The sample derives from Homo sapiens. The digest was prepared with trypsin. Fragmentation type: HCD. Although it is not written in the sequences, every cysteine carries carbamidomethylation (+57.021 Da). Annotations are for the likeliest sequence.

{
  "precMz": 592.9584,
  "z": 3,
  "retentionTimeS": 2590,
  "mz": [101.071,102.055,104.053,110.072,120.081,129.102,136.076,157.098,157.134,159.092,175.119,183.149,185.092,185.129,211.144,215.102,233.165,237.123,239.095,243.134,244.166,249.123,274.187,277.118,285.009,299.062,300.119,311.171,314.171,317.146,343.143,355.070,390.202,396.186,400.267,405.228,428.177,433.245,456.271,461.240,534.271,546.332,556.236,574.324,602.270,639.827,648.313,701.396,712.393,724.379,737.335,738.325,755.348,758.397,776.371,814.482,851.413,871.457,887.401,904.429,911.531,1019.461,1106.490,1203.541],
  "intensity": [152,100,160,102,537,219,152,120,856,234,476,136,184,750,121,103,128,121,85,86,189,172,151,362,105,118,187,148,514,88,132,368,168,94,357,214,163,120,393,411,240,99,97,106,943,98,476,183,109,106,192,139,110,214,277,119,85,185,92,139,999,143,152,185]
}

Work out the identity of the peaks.
175.119 -> y1 +R | 274.187 -> y2 +V | 405.228 -> y3 +M | 534.271 -> y4 +E | 648.313 -> y5 +N | 776.371 -> y6 +Q | 904.429 -> y7 +Q | 1019.461 -> y8 +D | 1106.490 -> y9 +S | 1203.541 -> y10 +P | 602.270 -> y10^2 | 185.129 -> b2 +AL | 314.171 -> b3 +E | 461.240 -> b4 +F | 574.324 -> b5 +I | 887.401 -> y7-NH3 | 157.134 -> a2 | 433.245 -> a4 | 546.332 -> a5 | 157.098 -> int. PS-CO | 183.149 -> int. IP-CO | 185.092 -> int. PS | 211.144 -> int. IP | 243.134 -> int. LE | 249.123 -> int. EF-CO | 277.118 -> int. EF | 300.119 -> int. PSD | 390.202 -> int. LEF | 428.177 -> int. PSDQ | 556.236 -> int. PSDQQ | 101.071 -> immonium Q | 102.055 -> immonium E | 104.053 -> immonium M | 120.081 -> immonium F

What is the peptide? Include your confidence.
* ALEFIPSDQQNEMVR | 0.99

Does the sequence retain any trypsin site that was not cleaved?
None were missed.